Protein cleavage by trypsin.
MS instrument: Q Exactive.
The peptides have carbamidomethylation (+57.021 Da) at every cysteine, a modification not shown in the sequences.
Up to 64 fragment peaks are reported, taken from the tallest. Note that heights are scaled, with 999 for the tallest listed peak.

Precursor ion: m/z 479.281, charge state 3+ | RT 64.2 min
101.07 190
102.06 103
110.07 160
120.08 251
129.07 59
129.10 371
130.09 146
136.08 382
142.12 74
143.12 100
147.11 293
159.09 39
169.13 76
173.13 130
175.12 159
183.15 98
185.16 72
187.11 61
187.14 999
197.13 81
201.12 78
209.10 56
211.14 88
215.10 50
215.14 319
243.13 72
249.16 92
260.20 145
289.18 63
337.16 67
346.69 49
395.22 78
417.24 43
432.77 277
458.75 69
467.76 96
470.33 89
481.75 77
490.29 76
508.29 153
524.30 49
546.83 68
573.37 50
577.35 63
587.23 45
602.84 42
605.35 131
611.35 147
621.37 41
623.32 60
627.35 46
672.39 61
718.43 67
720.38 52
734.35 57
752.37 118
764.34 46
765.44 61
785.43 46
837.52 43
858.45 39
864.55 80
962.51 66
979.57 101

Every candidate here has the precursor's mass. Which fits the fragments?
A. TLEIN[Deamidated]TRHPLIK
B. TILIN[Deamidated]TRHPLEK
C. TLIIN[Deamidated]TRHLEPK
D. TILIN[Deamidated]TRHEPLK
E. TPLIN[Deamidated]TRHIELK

Answer: A

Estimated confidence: very high, 99%
Interpreted peaks: imm. E = 102.06; imm. H = 110.07; y1-H2O = 129.10; y1-NH3 = 130.09; y1 = 147.11; int(PL-CO) = 183.15; y3^2 = 187.14; b2-H2O = 197.13; int(PL) = 211.14; b2 = 215.14; int(LE) = 243.13; y2 = 260.20; int(TRH) = 395.22; y7^2 = 432.77; y4 = 470.33; y8^2 = 490.29; y9^2 = 546.83; y10-NH3^2 = 602.84; y10^2 = 611.35; y8 = 979.57